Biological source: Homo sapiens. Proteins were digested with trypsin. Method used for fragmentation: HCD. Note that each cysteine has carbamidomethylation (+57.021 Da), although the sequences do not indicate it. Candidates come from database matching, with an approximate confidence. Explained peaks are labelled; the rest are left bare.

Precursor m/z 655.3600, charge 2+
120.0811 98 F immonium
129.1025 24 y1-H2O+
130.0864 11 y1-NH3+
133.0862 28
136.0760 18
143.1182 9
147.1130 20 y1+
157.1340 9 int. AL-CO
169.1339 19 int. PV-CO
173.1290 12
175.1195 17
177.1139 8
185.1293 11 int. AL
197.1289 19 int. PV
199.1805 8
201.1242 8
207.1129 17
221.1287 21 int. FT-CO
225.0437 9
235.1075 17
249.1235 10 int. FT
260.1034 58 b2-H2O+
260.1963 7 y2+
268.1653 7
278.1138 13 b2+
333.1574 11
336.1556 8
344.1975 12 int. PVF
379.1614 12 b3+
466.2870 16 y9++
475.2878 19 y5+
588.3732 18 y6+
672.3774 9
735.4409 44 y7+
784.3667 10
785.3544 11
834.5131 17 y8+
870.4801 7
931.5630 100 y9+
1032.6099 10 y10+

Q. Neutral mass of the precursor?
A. 1308.705 Da = 2 × (m/z − 1.00728).

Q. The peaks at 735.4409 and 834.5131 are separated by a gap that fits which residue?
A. The step is 99.0722; valine (V) has residue mass 99.0684 and matches it.

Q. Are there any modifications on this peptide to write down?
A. Modified: yes (carbamylation on the N-terminus).

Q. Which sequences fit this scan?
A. (carb)-SFTPVFLGSALK, probability 99%

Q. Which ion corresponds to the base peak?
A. m/z 931.5630 is y9+: the last 9 residues (PVFLGSALK), charge 1+.